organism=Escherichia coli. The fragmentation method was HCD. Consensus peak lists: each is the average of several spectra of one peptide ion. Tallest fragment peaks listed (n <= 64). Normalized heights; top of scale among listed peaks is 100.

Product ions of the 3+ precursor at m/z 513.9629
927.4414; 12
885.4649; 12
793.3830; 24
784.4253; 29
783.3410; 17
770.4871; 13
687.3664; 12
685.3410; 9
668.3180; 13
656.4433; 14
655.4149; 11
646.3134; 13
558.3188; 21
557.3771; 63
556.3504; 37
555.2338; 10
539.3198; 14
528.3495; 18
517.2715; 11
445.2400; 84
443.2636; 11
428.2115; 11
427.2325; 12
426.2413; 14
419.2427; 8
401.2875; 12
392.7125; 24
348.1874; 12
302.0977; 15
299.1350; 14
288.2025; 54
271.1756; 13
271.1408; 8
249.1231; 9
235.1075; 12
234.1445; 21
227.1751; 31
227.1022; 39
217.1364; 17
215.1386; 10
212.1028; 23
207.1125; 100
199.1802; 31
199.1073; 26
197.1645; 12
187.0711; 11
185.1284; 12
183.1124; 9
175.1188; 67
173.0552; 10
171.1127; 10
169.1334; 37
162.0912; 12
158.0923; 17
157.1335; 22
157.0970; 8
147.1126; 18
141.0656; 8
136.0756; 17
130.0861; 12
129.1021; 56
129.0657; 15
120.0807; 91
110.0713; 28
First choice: KLSNIVTPELPNSK [0.99]
Modifications: none
Formula: C68H118N18O22
Intensity explained: 30%
Bond coverage: 10 of 13
Order not fixed by the main ion series: K1-N4
Annotated peaks: 129.1021 is y1-H2O, 130.0861 is y1-NH3, 147.1126 is y1, 234.1445 is y2, 299.1350 is int. PNS, 348.1874 is y3, 392.7125 is y7²⁺, 427.2325 is y4-H2O, 428.2115 is y4-NH3, 443.2636 is b4, 445.2400 is y4, 528.3495 is a5, 539.3198 is b5-NH3, 556.3504 is b5, 558.3188 is y5, 655.4149 is b6, 687.3664 is y6, 784.4253 is y7, 885.4649 is y8